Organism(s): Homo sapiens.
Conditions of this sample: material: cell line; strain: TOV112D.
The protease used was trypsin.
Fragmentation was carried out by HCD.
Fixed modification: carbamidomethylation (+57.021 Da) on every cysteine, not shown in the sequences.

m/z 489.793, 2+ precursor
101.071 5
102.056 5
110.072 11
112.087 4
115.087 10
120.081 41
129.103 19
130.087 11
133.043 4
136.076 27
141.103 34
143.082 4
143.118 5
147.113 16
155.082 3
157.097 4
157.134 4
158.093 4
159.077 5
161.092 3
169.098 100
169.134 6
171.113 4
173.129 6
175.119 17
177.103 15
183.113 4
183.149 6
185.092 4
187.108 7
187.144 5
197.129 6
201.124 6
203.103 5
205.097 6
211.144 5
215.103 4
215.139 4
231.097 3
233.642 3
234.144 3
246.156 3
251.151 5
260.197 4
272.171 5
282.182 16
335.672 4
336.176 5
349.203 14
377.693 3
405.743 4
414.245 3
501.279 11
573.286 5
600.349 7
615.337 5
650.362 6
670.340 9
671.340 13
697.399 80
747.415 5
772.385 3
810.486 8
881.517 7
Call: PALPVSPAAR (almost certain, 99%)
Mods: none
Formula: C44H75N13O12
Theoretical neutral mass: 977.5658 Da
Intensity explained: 55%
Bond coverage: 8 of 9
From protein: Kanadaptin (SLC4A1AP, Q9BWU0)
Protein's organism: Homo sapiens
Stretches of unproven order: P7-A8
Interpreted peaks:
- 112.087: immonium R-NH3
- 115.087: int(AA-CO)
- 141.103: a(2)
- 143.082: int(AA)
- 157.097: int(SP-CO)
- 158.093: y(1)-NH3
- 169.098: b(2)
- 169.134: int(PV-CO)
- 175.119: y(1)
- 183.149: int(LP-CO)
- 185.092: int(SP)
- 187.108: int(VS)
- 197.129: int(PV)
- 211.144: int(LP)
- 246.156: y(2)
- 282.182: b(3)
- 349.203: y(7)^2
- 405.743: y(8)^2
- 414.245: y(4)
- 501.279: y(5)
- 600.349: y(6)
- 697.399: y(7)
- 810.486: y(8)
- 881.517: y(9)